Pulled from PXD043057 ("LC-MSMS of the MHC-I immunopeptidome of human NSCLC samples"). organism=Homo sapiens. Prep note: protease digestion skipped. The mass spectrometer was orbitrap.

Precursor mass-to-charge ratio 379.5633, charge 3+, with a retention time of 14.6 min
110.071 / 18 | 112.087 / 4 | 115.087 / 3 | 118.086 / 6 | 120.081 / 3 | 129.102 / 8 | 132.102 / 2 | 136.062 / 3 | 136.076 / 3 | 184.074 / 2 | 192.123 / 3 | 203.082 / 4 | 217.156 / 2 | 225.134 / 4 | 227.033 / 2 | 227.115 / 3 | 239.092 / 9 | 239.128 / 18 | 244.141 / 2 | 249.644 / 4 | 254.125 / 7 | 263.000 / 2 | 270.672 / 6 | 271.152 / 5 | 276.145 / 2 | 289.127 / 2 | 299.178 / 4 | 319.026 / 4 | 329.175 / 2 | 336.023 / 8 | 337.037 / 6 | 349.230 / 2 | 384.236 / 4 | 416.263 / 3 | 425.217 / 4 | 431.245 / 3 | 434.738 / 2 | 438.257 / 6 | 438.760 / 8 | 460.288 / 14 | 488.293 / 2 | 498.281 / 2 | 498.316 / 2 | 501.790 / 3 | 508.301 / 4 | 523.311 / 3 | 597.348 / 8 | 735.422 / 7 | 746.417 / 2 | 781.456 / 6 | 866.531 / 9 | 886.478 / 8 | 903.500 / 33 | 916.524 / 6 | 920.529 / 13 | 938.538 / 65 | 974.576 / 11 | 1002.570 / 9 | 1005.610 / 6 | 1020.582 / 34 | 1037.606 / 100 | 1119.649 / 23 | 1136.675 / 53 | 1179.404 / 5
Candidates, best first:
- NRLRHSRVV [very high, 99%]
Mods: none | Theoretical neutral mass: 1135.6687 Da | Error: -0.5 ppm | Share of listed intensity explained: 34% | Bonds covered: 6 of 8 | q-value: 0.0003 | Source protein: Receptor-interacting serine/threonine-protein kinase 1 (RIPK1, Q13546) | Position in protein: 68-76 | Taxon: Homo sapiens | Observed mass: 1135.668 Da
Peak assignments: 110.071 [immonium H] | 112.087 [immonium R-NH3] | 118.086 [y1] | 217.156 [y2] | 254.125 [b2-NH3] | 270.672 [b4^2] | 271.152 [b2] | 299.178 [y5^2] | 384.236 [b3] | 460.288 [y4] | 501.790 [b8-NH3^2] | 523.311 [b4-NH3] | 597.348 [y5] | 746.417 [b6-H2O] | 866.531 [y7] | 903.500 [b7-NH3] | 920.529 [b7] | 1002.570 [b8-NH3] | 1005.610 [y8-NH3] | 1136.675 [prec]